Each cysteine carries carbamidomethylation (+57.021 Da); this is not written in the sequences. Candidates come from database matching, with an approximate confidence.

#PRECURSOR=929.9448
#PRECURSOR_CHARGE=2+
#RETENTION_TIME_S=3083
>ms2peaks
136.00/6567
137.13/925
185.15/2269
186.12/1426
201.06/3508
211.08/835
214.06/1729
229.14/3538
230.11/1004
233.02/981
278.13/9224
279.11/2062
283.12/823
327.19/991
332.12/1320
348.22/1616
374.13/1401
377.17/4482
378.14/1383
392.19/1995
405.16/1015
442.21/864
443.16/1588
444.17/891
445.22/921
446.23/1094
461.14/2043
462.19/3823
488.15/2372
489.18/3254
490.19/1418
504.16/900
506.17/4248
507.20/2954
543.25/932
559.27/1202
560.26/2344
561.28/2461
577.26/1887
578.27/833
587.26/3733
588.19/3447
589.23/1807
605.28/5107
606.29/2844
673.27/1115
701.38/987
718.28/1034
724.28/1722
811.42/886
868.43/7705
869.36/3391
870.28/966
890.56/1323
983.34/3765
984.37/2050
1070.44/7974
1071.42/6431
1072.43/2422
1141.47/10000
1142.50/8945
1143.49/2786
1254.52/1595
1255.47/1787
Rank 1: EVYNVIASDGSYVNYR(+10)
Estimated probability: 99%
PTMs: a heavy SILAC label on R16
Calculated monoisotopic mass: 1857.8773 Da
Precursor mass error: -1.2 ppm
Source protein: DNA-directed RNA polymerase II subunit RPB1 (RPO21, P04050)
Protein positions: 1351-1366
Organism: Saccharomyces cerevisiae
Peaks accounted for:
ion	m/z
Imm-Y	136.00
y(1)	185.15
a(2)	201.06
b(2)-18	211.08
b(2)	229.14
y(2)	348.22
b(3)-18	374.13
b(3)	392.19
y(3)-17	445.22
y(3)	462.19
b(4)-18	488.15
b(4)-17	489.18
b(4)-17 isotope	490.19
b(4)	506.17
y(4)-18	543.25
y(4)	561.28
a(5)	577.26
b(5)-18	587.26
b(5)	605.28
b(6)-17	701.38
b(6)	718.28
y(5)	724.28
y(6)	811.42
y(7)	868.43
y(7) isotope	869.36
y(8)	983.34
y(8) isotope	984.37
y(9)	1070.44
y(9) isotope	1071.42
y(10)	1141.47
y(10) isotope	1142.50
y(11)	1254.52

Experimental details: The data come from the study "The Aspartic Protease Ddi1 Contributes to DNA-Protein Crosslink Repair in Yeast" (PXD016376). This one is from Saccharomyces cerevisiae. Experimental condition: material: chromatin fraction. Proteins were subjected to digestion with trypsin. Fragmentation was carried out by HCD, with Orbitrap Fusion as the instrument. Expect fragment mass errors of up to 0.5 m/z.